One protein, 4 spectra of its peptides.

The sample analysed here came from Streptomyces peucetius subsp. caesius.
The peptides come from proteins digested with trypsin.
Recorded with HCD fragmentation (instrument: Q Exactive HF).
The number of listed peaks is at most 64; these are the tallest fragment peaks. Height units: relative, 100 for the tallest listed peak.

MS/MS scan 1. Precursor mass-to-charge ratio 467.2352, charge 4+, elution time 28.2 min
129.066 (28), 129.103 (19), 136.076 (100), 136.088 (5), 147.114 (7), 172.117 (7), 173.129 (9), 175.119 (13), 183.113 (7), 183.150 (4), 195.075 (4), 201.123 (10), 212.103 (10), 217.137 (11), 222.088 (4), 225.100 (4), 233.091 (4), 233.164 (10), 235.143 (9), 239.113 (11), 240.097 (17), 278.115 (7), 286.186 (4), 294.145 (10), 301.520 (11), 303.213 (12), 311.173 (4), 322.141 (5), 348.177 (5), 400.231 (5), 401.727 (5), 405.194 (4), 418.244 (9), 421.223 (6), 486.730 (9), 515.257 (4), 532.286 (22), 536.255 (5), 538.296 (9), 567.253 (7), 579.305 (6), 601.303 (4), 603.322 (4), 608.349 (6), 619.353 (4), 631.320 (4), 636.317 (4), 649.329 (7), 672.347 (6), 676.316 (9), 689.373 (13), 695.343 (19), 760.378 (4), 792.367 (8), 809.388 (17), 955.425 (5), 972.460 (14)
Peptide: EQVTHSLVYNYNDRK
Confidence: confident, 99%
Explained peaks: 129.10 = y1-18, 136.08 = immonium Y, 147.11 = y1, 173.13 = VT-28 internal, 183.11 = VT-18 internal, 201.12 = VT internal, 225.10 = HS internal, 239.11 = TH internal, 240.10 = b2-18, 278.12 = YN internal, 286.19 = y2-17, 303.21 = y2, 348.18 = y5(2+), 400.23 = y3-18, 405.19 = y6(2+), 418.24 = y3, 486.73 = y7(2+), 515.26 = y4-17, 532.29 = y4, 536.26 = y8(2+), 636.32 = y10(2+), 695.34 = y5, 792.37 = y6-17, 809.39 = y6, 955.43 = y7-17, 972.46 = y7

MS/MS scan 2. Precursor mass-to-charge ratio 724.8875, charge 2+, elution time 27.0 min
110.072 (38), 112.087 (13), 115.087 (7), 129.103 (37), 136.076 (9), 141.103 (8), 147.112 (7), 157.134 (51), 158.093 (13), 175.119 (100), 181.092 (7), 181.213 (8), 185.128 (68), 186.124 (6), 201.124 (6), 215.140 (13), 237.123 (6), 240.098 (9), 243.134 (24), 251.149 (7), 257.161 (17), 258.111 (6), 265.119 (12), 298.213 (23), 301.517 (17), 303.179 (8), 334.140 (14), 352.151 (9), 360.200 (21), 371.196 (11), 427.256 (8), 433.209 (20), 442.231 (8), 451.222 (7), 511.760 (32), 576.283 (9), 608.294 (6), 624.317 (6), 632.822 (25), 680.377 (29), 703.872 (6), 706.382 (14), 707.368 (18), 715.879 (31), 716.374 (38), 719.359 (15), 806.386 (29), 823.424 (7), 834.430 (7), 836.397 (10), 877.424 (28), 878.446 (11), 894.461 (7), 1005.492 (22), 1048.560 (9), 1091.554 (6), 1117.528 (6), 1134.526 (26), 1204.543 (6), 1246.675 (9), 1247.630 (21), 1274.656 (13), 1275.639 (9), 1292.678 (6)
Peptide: AILEQASGYRGQR
Confidence: confident, 99%
Explained peaks: 112.09 = immonium R-17, 136.08 = immonium Y, 157.13 = a2, 158.09 = y1-17, 175.12 = y1, 185.13 = b2, 215.14 = LE-28 internal, 240.10 = EQ-18 internal, 243.13 = LE internal, 258.11 = EQ internal, 298.21 = b3, 303.18 = y2, 360.20 = y3, 371.20 = LEQ internal, 427.26 = b4, 442.23 = LEQA internal, 511.76 = y9(2+), 576.28 = y10(2+), 624.32 = y11-17(2+), 632.82 = y11(2+), 715.88 = precursor-18(2+), 716.37 = precursor-17(2+), 719.36 = y6-17, 806.39 = y7-17, 823.42 = y7, 877.42 = y8-17, 894.46 = y8, 1005.49 = y9-17, 1134.53 = y10-17, 1247.63 = y11-17, 1274.66 = b12

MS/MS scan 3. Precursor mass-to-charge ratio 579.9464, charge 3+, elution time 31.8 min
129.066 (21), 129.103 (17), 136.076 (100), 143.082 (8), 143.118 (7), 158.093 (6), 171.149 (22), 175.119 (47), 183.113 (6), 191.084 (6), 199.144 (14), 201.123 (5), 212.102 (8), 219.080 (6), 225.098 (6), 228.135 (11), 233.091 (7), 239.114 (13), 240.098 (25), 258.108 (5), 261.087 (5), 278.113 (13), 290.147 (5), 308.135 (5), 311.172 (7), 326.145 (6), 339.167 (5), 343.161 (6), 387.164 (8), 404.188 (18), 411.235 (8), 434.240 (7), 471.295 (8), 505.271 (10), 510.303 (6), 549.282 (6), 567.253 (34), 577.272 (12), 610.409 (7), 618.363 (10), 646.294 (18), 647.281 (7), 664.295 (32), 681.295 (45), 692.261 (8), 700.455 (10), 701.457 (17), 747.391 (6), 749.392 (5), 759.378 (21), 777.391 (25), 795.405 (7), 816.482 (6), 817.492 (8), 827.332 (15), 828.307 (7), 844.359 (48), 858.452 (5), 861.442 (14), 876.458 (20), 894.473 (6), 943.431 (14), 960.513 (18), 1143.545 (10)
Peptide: EQVTHSLVYNYNDR
Confidence: confident, 99%
Explained peaks: 136.08 = immonium Y, 158.09 = y1-17, 175.12 = y1, 183.11 = VT-18 internal, 201.12 = VT internal, 225.10 = HS internal, 228.14 = QV internal, 239.11 = TH internal, 240.10 = b2-18, 258.11 = b2, 278.11 = YN internal, 290.15 = y2, 308.14 = THS-18 internal, 326.15 = THS internal, 339.17 = b3-18, 387.16 = y3-17, 404.19 = y3, 567.25 = y4, 577.27 = b5-18, 664.30 = b6-18, 681.30 = y5, 777.39 = b7-18, 795.41 = b7, 827.33 = y6-17, 844.36 = y6, 876.46 = b8-18, 894.47 = b8, 943.43 = y7, 1143.55 = y9

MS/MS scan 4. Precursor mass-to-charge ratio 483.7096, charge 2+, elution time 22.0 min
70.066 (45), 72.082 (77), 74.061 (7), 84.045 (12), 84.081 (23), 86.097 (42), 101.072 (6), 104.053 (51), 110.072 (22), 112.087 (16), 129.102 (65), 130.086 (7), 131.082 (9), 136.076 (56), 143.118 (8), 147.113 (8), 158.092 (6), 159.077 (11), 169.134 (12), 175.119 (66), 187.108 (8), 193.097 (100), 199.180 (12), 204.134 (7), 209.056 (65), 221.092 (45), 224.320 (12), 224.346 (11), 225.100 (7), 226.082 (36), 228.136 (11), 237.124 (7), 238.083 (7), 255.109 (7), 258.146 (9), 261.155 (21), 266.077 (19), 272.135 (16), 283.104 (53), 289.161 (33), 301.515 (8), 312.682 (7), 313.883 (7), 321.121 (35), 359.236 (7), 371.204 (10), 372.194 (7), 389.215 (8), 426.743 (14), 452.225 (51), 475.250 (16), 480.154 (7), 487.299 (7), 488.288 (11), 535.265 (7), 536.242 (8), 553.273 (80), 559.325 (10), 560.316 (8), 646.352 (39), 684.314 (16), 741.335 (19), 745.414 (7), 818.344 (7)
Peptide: (-17.03)-QNGMTYNR
Confidence: confident, 99%
Explained peaks: 74.06 = immonium T, 84.05 = a1, 101.07 = immonium Q, 104.05 = immonium M, 112.09 = immonium R-17, 136.08 = immonium Y, 158.09 = y1-17, 175.12 = y1, 209.06 = b2-17, 226.08 = b2, 255.11 = a3, 266.08 = b3-17, 272.14 = y2-17, 283.10 = b3, 289.16 = y2, 452.23 = y3, 535.27 = y4-18, 536.24 = y4-17, 553.27 = y4, 684.31 = y5, 741.34 = y6

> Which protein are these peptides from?
Large ribosomal subunit protein bL20 (rplT, A0ABY6I2H7).

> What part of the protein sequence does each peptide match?
AILEQASGYRGQR (16-28), EQVTHSLVYNYNDR (37-50), EQVTHSLVYNYNDRK (37-51), QNGMTYNR (71-78).

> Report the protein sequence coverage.
28% coverage, from 36 of 127 residues.